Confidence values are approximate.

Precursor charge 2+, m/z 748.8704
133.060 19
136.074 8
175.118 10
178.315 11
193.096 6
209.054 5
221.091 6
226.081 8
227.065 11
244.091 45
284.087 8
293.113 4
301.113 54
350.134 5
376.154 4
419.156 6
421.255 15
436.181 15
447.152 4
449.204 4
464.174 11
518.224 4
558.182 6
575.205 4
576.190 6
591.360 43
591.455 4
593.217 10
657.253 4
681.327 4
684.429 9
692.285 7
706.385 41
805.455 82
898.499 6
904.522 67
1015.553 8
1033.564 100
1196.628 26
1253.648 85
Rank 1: DQGYEVVDGIFVR
Reliability: 0.99
Elemental formula: C67H101N17O22
Explained intensity: 90%
Observed mass: 1495.726 Da
Order not shown by the fragments: D1-Q2, G9-I10, F11-V12
Ion assignments: 136.07 [Imm-Y] | 175.12 [y1] | 193.10 [int GY-CO] | 221.09 [int GY] | 226.08 [b2-H2O] | 227.07 [b2-NH3] | 244.09 [b2] | 284.09 [b3-NH3] | 293.11 [int YE] | 301.11 [b3] | 350.13 [int GYE] | 421.26 [y3] | 436.18 [a4] | 447.15 [b4-NH3] | 449.20 [int GYEV] | 464.17 [b4] | 575.21 [b5-H2O] | 576.19 [b5-NH3] | 591.36 [y5] | 593.22 [b5] | 692.29 [b6] | 706.39 [y6] | 805.46 [y7] | 904.52 [y8] | 1015.55 [y9-H2O] | 1033.56 [y9] | 1196.63 [y10] | 1253.65 [y11]

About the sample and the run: The study's record names Yarrowia lipolytica and Rhodotorula toruloides. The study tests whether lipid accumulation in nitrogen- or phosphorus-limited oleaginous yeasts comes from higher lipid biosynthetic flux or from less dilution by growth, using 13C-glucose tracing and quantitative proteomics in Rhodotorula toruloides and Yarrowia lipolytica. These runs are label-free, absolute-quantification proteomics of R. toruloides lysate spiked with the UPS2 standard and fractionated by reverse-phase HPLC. Recorded for this sample: strain: IFO0880; material: cells; method: label-free data-dependent acquisition, Orbitrap Fusion Lumos. Peptides were produced with trypsin as the protease. Fragmentation used: HCD.